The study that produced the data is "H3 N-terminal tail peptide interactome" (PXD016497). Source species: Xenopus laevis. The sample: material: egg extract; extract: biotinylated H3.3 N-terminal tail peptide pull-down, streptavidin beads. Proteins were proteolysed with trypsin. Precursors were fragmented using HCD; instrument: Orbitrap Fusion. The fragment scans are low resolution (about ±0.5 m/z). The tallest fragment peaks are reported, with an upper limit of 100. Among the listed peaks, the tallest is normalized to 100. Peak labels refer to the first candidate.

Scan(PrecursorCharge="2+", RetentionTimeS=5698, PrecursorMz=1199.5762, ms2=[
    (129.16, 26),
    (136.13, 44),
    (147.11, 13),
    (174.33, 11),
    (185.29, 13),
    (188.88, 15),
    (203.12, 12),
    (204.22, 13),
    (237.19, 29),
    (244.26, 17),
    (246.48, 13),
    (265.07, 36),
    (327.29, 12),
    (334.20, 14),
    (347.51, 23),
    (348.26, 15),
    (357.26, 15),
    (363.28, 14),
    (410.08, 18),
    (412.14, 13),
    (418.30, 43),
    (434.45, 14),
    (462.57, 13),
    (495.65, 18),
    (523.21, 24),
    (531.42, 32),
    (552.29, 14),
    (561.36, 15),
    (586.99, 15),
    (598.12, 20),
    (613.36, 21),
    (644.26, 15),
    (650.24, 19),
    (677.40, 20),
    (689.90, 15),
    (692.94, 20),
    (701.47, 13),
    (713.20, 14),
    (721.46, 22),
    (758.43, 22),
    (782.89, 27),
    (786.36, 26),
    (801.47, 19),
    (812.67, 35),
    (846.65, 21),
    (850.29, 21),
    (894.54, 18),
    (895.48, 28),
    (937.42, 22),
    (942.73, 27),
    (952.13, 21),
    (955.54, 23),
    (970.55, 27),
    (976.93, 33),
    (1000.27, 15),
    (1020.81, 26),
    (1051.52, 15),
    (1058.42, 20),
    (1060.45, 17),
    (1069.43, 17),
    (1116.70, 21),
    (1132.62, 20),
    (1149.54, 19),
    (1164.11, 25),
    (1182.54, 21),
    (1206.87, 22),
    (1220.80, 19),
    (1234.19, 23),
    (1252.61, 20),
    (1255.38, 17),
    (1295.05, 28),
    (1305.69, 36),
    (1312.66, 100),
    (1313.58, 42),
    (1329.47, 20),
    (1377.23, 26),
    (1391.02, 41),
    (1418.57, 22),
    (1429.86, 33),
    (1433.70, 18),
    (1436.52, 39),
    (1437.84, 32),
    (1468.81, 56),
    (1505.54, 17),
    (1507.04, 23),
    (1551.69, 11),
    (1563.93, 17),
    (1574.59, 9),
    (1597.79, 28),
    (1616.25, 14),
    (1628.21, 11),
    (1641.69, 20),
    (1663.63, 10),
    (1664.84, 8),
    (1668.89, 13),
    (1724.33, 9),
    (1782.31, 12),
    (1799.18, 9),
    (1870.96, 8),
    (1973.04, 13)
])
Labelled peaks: y1-H2O = 129.16, y1 = 147.11, a2 = 237.19, b2 = 265.07, y4 = 418.30, y5 = 531.42, y7 = 758.43, b7 = 801.47, b10-NH3 = 1069.43, y10-NH3 = 1132.62, y10 = 1149.54, y11 = 1312.66, y11 isotope = 1313.58, y13 = 1468.81, y14 = 1597.79, y15 = 1668.89
Peptide matches:
  YTYTSNAEGVYEFDNLLATVK (firm, 99%)
PTMs: none
Mass error: +0.1 ppm
Matched intensity: 24%
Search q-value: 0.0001